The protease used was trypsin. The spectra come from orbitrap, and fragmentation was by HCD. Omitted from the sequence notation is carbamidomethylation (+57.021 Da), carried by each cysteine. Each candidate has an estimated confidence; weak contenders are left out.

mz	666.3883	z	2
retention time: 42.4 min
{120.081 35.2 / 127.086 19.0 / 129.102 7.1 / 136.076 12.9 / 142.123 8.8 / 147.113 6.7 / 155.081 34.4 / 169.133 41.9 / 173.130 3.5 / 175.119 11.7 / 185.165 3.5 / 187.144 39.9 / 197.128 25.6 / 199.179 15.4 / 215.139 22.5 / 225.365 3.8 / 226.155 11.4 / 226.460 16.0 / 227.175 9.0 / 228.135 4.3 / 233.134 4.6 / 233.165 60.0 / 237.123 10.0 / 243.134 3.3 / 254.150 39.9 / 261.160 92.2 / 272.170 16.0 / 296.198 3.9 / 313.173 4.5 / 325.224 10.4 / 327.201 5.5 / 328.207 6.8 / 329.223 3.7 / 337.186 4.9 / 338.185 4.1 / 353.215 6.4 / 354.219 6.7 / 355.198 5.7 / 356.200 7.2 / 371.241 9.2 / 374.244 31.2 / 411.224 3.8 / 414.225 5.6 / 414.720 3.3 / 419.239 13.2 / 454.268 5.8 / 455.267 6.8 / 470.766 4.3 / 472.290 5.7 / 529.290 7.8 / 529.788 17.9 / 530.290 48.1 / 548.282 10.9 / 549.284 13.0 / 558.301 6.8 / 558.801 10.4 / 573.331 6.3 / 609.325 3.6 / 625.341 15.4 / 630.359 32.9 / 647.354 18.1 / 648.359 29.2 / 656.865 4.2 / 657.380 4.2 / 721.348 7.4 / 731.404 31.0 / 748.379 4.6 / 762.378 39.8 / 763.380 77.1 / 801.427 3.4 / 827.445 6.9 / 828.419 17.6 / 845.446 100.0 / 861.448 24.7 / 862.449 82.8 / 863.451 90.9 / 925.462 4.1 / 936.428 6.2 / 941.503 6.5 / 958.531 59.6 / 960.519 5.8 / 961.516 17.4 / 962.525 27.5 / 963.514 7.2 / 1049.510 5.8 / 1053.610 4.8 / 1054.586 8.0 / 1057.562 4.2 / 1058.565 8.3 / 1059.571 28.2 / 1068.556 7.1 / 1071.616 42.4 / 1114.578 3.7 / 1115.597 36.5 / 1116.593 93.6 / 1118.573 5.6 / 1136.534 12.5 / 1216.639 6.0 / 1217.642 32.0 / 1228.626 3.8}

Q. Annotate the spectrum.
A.
120.081 immonium F
175.119 y1
233.165 a2
261.160 b2
371.241 y3
374.244 b3
414.225 y8-H2O++
455.267 y4-NH3
470.766 y9-H2O++
472.290 y4
573.331 y5
630.359 y6
657.380 precursor-H2O++
731.404 y7
827.445 y8-H2O
828.419 y8-NH3
845.446 y8
941.503 y9-NH3
958.531 y9
1053.610 y10-H2O
1054.586 y10-NH3
1071.616 y10

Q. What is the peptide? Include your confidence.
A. FLLLNTGTTPVR
Probability: 99%

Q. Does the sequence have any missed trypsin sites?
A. Zero missed sites.

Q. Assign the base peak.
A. m/z 845.446, ion y8, the last 8 residues (NTGTTPVR), charge 1+.

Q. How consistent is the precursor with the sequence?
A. The mass error is +0.9 ppm, as the calculated m/z is 666.3877.

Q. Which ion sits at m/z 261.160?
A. m/z 261.160 represents b2, namely the first 2 residues (FL), charge 1+.